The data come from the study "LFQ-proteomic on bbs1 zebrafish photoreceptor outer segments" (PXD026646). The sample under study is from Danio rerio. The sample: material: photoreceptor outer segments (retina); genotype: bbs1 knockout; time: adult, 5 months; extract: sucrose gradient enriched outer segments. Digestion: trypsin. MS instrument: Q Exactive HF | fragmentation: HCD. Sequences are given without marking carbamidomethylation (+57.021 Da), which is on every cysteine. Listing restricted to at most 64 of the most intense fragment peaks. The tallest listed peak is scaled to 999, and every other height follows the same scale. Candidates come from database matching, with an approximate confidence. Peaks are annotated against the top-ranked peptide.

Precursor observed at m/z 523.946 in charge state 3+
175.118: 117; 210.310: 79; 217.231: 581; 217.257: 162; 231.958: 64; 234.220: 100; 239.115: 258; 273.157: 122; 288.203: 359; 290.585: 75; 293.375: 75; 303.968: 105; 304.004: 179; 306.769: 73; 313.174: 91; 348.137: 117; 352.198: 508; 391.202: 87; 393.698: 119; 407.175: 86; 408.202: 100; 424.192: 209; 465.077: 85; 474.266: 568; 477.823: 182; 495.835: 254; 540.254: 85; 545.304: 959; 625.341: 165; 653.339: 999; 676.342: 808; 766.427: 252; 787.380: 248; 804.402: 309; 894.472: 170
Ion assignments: 175.118 is y1 | 239.115 is b2 | 273.157 is y5^2 | 288.203 is y2 | 352.198 is b3 | 393.698 is y7-H2O^2 | 474.266 is y4 | 545.304 is y5 | 625.341 is a6 | 653.339 is b6 | 676.342 is y6 | 766.427 is b7 | 787.380 is y7-NH3 | 804.402 is y7
Potential peptides:
#1 THLPGFIQMAGELR	confident, 99%
Modifications: none
Elemental formula: C70H112N20O19S
Calculated mass: 1568.8133 Da
Matched intensity: 66%
Backbone bonds with an ion: 9 of 13
From protein: Peroxiredoxin-5 (prdx5, Q502C8)
Protein's organism: Danio rerio
Measured neutral mass: 1568.816 Da